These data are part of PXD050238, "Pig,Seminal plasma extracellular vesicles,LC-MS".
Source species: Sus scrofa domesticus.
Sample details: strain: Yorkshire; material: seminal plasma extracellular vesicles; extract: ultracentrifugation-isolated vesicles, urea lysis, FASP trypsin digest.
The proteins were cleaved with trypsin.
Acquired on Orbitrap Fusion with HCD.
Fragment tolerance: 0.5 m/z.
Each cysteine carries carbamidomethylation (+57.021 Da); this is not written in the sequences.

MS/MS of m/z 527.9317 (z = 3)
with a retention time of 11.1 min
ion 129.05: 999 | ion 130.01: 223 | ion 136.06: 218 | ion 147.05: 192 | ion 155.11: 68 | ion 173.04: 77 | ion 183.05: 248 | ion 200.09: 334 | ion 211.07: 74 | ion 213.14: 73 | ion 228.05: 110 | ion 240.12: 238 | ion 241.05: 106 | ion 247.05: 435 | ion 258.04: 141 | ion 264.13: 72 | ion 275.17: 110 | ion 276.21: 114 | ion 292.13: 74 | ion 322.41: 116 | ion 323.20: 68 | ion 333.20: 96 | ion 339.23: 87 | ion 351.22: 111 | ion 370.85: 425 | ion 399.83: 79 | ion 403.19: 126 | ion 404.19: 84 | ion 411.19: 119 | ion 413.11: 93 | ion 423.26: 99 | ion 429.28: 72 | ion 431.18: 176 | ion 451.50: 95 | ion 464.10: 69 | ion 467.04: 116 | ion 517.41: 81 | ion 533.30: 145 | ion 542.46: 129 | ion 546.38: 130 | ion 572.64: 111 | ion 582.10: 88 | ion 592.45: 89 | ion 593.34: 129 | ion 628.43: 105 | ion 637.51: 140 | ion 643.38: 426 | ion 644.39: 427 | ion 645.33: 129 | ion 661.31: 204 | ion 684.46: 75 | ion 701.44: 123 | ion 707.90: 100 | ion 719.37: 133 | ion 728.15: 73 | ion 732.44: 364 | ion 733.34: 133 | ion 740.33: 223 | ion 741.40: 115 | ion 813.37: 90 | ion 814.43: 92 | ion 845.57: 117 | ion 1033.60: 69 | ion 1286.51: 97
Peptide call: QYQETSLAQEKEK
Est. probability: 99%
Modified residues: none
Molecular formula: C67H108N18O26
Theoretical neutral mass: 1580.7682 Da
Mass error: +3.2 ppm
Share of listed intensity explained: 44%
Bonds covered: 10 of 12
Neutral mass: 1580.773 Da
Order taken from the database: Q1-Y2, E10-K11
Fragment assignments: y1-H2O (129.05) | Imm-Y (136.06) | y1 (147.05) | a2 (264.13) | b2-NH3 or b4^2 (275.17) | y2 (276.21) | b2 (292.13) | b3-NH3 (403.19) | y7^2 (423.26) | y11^3 (431.18) | y8^2 (467.04) | y9^2 (517.41) | y4 (533.30) | y10^2 (582.10) | y5-H2O (643.38) | y5-NH3 (644.39) | y5-NH3 iso1 (645.33) | y5 (661.31) | y6 (732.44) | y6 iso1 (733.34) | y7 (845.57) | y9 (1033.60)